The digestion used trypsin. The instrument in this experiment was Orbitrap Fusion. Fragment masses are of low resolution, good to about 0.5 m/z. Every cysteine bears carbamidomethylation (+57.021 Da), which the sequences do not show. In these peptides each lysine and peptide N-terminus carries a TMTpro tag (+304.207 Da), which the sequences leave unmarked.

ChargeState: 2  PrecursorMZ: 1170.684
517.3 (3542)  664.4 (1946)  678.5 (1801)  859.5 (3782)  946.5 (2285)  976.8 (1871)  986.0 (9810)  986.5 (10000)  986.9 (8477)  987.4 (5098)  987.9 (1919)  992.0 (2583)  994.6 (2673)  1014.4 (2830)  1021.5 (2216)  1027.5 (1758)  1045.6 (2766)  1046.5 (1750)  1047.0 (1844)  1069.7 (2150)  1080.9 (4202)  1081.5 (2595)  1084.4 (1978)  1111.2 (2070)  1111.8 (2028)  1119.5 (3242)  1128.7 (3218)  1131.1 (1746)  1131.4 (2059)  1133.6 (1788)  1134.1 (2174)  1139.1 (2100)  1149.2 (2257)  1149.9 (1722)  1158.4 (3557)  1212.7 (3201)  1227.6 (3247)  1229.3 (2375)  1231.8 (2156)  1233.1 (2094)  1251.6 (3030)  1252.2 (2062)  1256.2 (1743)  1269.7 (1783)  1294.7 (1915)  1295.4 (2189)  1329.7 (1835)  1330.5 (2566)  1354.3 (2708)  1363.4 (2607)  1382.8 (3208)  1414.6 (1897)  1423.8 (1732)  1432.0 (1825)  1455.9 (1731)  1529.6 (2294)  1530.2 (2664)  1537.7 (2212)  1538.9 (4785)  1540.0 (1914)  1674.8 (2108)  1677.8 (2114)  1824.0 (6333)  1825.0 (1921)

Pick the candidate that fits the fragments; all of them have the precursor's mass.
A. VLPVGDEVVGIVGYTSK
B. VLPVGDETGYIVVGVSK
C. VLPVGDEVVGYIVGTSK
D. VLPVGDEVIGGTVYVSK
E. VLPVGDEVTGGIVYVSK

It is A, VLPVGDEVVGIVGYTSK. The b and y ion matches total 12 for A, 5 for B, 9 for C, 6 for D and 7 for E.

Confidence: near certain, 99%
What each peak is: 517.3: b(2), 664.4: y(10)++, 859.5: y(5), 1128.7: y(8), 1212.7: b(9), 1227.6: y(9), 1269.7: b(10), 1382.8: b(11), 1455.9: y(11), 1538.9: b(13), 1540.0: b(13) iso1, 1824.0: y(15), 1825.0: y(15) iso1